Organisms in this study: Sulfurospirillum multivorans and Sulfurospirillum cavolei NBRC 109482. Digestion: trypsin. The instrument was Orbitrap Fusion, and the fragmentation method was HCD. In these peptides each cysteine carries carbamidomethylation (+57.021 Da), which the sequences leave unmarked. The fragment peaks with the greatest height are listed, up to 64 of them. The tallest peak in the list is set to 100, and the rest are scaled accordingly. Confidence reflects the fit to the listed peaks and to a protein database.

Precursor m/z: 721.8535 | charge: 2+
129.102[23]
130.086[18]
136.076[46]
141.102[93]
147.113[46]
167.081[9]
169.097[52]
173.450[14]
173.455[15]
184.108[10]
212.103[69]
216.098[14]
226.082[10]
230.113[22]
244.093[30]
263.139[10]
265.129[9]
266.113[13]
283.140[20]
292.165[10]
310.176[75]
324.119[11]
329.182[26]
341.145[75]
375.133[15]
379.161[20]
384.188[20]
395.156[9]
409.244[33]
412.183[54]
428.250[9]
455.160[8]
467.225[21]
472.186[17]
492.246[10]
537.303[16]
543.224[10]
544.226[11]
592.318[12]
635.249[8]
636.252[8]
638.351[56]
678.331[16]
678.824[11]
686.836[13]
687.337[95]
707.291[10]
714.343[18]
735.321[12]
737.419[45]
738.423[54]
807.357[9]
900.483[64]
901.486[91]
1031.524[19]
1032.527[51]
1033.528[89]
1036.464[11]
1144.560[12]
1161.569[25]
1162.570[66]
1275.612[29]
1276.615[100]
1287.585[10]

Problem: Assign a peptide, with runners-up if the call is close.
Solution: APNEMYVTQVYK (secure, 99%)

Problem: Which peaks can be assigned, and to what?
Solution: 147.113 y1, 310.176 y2, 409.244 y3, 537.303 y4, 638.351 y5, 737.419 y6, 900.483 y7, 1031.524 y8, 169.097 b2, 283.140 b3, 412.183 b4, 543.224 b5, 129.102 y1-H2O, 130.086 y1-NH3, 292.165 y2-H2O, 265.129 b3-H2O, 266.113 b3-NH3, 395.156 b4-NH3, 141.102 a2, 384.188 a4, 329.182 int(VTQ), 341.145 int(PNE), 375.133 int(NEM), 428.250 int(VTQV), 472.186 int(PNEM), 492.246 int(YVTQ), 635.249 int(PNEMY), 136.076 imm. Y

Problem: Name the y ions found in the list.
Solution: y1, y2, y3, y4, y5, y6, y7 and y8.

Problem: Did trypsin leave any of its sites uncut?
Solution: Zero.